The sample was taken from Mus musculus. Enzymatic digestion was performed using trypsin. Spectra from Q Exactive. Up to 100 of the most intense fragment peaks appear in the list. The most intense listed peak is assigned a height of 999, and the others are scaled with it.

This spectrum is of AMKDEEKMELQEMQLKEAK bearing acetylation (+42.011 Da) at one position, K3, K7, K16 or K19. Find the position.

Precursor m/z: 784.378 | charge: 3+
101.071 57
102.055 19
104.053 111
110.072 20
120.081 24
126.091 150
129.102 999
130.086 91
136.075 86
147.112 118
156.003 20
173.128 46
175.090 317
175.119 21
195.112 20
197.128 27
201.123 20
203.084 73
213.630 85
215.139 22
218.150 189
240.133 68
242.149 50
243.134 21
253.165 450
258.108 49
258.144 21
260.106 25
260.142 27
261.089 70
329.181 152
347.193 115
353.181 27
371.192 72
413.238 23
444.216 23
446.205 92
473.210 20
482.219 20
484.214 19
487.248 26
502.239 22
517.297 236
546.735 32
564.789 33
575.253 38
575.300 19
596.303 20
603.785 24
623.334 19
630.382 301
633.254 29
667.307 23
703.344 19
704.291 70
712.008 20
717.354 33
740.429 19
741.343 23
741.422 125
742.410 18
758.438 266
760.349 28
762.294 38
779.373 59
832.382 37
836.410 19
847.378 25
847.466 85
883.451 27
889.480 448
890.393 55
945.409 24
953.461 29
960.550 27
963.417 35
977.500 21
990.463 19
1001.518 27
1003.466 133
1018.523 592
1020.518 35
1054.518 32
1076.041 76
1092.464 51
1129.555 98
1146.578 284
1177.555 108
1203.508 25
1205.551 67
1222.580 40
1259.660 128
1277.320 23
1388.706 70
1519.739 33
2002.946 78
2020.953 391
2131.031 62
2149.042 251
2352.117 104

Assigned site K16: AMKDEEKMELQEMQLK(ac)EAK. Judged by y1 at 147.112, y2 at 218.150 and y3 at 347.193, the fit is to K16 and not to K19. Fits K16, not K7: y5 at 630.382, y7 at 889.480 and y8 at 1018.523. Looking at y7 at 889.480, y8 at 1018.523 and y16 at 2020.953, the match is with K16, not with K3.

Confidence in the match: 99%
Identified fragments:
- 147.112: y1
- 218.150: y2
- 347.193: y3
- 517.297: y4
- 630.382: y5
- 758.438: y6
- 889.480: y7
- 1018.523: y8
- 1146.578: y9
- 1259.660: y10
- 1388.706: y11
- 1519.739: y12
- 953.461: y15^2
- 2020.953: y16
- 2149.042: y17
- 203.084: b2
- 446.205: b4
- 575.253: b5
- 704.291: b6
- 832.382: b7
- 963.417: b8
- 482.219: b8^2
- 1092.464: b9
- 546.735: b9^2
- 1205.551: b10
- 667.307: b11^2
- 129.102: y1-18
- 130.086: y1-17
- 201.123: y2-17
- 329.181: y3-18
- 740.429: y6-18
- 1129.555: y9-17
- 564.789: y9-18^2
- 2002.946: y16-18
- 2131.031: y17-18
- 945.409: b8-18
- 473.210: b8-18^2
- 175.090: a2
- 1177.555: a10
- 215.139: int EL-28
- 240.133: int EK-18
- 242.149: int LQ
- 243.134: int EL
- 258.108: int QE
- 258.144: int EK
- 260.106: int MQ
- 260.142: int MK
- 261.089: int ME
- 353.181: int ELQ-18
- 371.192: int ELQ
- 413.238: int LK(ac)E
- 101.071: immonium Q
- 102.055: immonium E
- 104.053: immonium M
- 126.091: immonium K(ac)-17